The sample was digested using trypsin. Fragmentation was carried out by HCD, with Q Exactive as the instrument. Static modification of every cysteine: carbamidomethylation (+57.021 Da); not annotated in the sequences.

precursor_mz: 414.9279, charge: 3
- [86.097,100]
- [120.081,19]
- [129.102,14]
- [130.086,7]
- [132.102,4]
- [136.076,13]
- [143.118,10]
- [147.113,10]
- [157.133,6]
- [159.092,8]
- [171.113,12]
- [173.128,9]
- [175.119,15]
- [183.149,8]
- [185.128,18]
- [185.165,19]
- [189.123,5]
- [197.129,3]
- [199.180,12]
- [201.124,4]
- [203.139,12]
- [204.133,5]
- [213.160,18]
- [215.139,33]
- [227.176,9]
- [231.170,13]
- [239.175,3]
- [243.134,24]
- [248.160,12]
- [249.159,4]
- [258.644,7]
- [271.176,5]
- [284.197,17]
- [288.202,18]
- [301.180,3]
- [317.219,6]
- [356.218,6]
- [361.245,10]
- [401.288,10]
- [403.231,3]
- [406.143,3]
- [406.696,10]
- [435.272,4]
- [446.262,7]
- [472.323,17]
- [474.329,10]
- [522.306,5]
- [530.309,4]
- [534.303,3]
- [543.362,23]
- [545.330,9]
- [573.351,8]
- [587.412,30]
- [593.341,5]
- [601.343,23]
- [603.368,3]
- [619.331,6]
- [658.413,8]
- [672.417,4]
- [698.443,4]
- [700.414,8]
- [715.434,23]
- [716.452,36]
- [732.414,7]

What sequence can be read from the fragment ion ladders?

With m/z 414.9279 and charge 3+, the precursor has a neutral mass of 1241.762 Da.

y ladder, read from the C-terminal end, beginning with water plus a proton (19.018):
y1 175.119: +156.101 = R
y2 288.202: +113.083 = L/I
y3 401.288: +113.086 = L/I
y4 472.323: +71.035 = A
y5 543.362: +71.039 = A
From the last y ion up to MH+: 699.41 = a gap that this step does not resolve

The b-ion series, read from the N-terminus, with a start of 1.007 (one proton):
b? 530.309: +529.302 = a gap that this step does not resolve
b? 601.343: +71.034 = A
b? 700.414: +99.071 = V

Combined: <gap 529.302>AVAALLR. These steps give only the mass of each gap. L = Leu or Ile.

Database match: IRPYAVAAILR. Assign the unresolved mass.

529.302: IRPY, 529.301 by calculation
The peptide's calculated mass is 1241.761 Da.

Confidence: confident, 99%
Peak annotations:
86.097,Imm-L/I
601.343,b(5)
543.362,y(5)
288.202,y(2)
472.323,y(4)
175.119,y(1)
136.076,Imm-Y
401.288,y(3)
700.414,b(6)
573.351,a(5)
271.176,y(2)-NH3
530.309,b(4)
672.417,a(6)
301.180,b(5)^2
Another precursor seems to contribute: LGLVELGK, 2+, precursor 414.76. Ions: y(1) 147.113, b(2) 171.113, y(2) 204.133, b(3) 284.197, y(3) 317.219, y(4) 446.262, y(5) 545.330, y(6) 658.413, y(7) 715.434